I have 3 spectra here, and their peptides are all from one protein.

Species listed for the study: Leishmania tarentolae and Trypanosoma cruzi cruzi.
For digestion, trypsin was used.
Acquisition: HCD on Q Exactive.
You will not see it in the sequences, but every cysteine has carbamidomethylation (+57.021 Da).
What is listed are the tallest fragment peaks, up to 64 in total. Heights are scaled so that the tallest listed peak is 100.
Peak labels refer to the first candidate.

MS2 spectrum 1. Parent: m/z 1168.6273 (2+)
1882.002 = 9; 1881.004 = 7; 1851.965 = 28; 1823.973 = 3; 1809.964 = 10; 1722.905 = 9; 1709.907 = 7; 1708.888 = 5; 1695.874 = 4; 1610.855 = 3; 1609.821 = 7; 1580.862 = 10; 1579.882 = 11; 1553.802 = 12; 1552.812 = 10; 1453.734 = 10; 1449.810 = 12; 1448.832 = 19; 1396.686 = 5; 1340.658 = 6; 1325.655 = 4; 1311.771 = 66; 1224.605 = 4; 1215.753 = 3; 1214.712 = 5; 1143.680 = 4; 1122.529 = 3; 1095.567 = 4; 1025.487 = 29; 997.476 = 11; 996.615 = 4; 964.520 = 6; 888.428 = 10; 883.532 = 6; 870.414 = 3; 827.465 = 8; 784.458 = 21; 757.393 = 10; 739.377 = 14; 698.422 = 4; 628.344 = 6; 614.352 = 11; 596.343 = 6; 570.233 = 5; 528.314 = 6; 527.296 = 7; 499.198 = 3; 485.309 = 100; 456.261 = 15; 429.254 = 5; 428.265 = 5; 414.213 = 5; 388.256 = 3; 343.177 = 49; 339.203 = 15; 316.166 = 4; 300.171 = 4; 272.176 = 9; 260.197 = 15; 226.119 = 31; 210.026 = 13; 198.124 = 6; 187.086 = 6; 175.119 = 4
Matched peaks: y2+ (260.197), y3+ (388.256), y4+ (485.309), y5+ (614.352), y7+ (784.458), y8+ (883.532), y9+ (996.615), y10+ (1143.680), y11+ (1214.712), y12+ (1311.771), y13+ (1448.832), y14+ (1579.882), y16+ (1809.964), y17+ (1881.004), b3+ (343.177), b4+ (456.261), b5+ (527.296), b6+ (628.344), b7+ (757.393), b8+ (888.428), b9+ (1025.487), b10+ (1122.529), b12+ (1340.658), b13+ (1453.734), b14+ (1552.812), b15+ (1609.821), b16+ (1722.905), b17+ (1851.965), b20++ (1095.567), y5-H2O+ (596.343), b7-H2O+ (739.377), b8-H2O+ (870.414), a4+ (428.265), int(PQ-CO) (198.124), int(PQ) (226.119), int(WI-CO) (272.176), int(WI) (300.171), int(PAF) (316.166), int(PQL) (339.203), int(TEMH) (499.198), b14+ M+1 (1553.802), y17+ M+1 (1882.002)
Candidate peptides:
* GVWIATEMHPAFLVGLEPQLK, high

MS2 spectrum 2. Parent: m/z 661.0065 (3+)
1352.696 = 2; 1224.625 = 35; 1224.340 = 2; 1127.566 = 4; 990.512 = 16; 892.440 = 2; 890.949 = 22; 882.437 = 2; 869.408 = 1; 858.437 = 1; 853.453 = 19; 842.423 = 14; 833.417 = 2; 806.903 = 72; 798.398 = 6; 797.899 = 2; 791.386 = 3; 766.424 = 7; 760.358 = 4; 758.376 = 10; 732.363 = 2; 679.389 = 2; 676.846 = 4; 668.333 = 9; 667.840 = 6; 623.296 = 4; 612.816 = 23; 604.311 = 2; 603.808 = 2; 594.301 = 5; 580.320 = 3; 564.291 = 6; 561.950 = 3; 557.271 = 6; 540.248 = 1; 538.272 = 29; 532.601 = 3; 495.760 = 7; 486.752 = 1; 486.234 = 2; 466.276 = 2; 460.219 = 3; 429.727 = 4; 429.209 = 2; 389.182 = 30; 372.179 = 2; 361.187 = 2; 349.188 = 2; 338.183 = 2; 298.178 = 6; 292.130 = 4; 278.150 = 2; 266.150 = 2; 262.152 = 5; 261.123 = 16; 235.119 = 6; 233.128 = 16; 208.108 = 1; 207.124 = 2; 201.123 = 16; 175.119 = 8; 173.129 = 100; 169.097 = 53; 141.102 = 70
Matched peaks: y1+ (175.119), y2+ (338.183), y3+ (466.276), y4+ (580.320), y5+ (679.389), y6+ (766.424), y7+ (853.453), y8+ (990.512), y8++ (495.760), y9+ (1127.566), y9++ (564.291), y10+ (1224.625), y10++ (612.816), y11+ (1352.696), y11++ (676.846), y13++ (806.903), y14++ (842.423), y14+++ (561.950), y15++ (890.949), y15+++ (594.301), b2+ (201.123), b3+ (298.178), b14++ (758.376), y8-H2O++ (486.752), y10-H2O++ (603.808), y11-H2O++ (667.840), y11-NH3++ (668.333), y13-H2O++ (797.899), y14-H2O++ (833.417), y15-NH3++ (882.437), a2+ (173.129), int(PA-CO) (141.102), int(PA) (169.097), int(PH-CO) (207.124), int(PY-CO) (233.128), int(PH) (235.119), int(PY) (261.123), int(PAP) (266.150), int(YQ) (292.130), int(PHH) (372.179), int(PYQ) (389.182), int(APYQ) (460.219), int(PYQP) (486.234), int(PAPYQ) (557.271), int(PYQPH) (623.296), int(PYQPHH) (760.358), y10-H2O++ M+1 (604.311)
Candidate peptides:
* SLPAPYQPHHSSVNKYR, high

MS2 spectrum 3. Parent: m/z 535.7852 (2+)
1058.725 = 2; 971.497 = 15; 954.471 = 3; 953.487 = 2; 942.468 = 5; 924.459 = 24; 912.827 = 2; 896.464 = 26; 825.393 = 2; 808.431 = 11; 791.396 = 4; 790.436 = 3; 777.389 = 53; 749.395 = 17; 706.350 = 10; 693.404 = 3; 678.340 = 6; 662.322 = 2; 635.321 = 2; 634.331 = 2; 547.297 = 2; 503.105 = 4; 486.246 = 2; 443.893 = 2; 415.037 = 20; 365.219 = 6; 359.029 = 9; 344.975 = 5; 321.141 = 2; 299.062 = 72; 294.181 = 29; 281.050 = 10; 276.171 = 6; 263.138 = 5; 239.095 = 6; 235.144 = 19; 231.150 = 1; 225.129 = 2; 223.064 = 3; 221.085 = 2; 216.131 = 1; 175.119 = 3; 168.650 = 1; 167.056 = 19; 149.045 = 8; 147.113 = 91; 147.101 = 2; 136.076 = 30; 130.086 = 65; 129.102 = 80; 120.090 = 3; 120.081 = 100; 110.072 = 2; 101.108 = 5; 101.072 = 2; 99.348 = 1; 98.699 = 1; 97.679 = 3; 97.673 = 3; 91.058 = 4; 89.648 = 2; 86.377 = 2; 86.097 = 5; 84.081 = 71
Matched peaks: y1+ (147.113), y2+ (294.181), y3+ (365.219), y6+ (693.404), y7+ (808.431), y8+ (971.497), y8++ (486.246), b2+ (263.138), b5+ (635.321), b6+ (706.350), b7+ (777.389), b8+ (924.459), y1-H2O+ (129.102), y1-NH3+ (130.086), y2-H2O+ (276.171), y8-H2O+ (953.487), y8-NH3+ (954.471), a2+ (235.144), a7+ (749.395), a8+ (896.464), Imm-K-NH3 (84.081), Imm-K (101.108), Imm-F (120.081), Imm-Y (136.076)
Candidate peptides:
* VYDRTAAFK, high

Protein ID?
Uncharacterized protein (LtaPh_3007200, A0A640KLP6, Leishmania tarentolae).

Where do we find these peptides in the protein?
SLPAPYQPHHSSVNKYR (47-63), GVWIATEMHPAFLVGLEPQLK (64-84), VYDRTAAFK (363-371).

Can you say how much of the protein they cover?
covered=47; length=397 residues; coverage=12%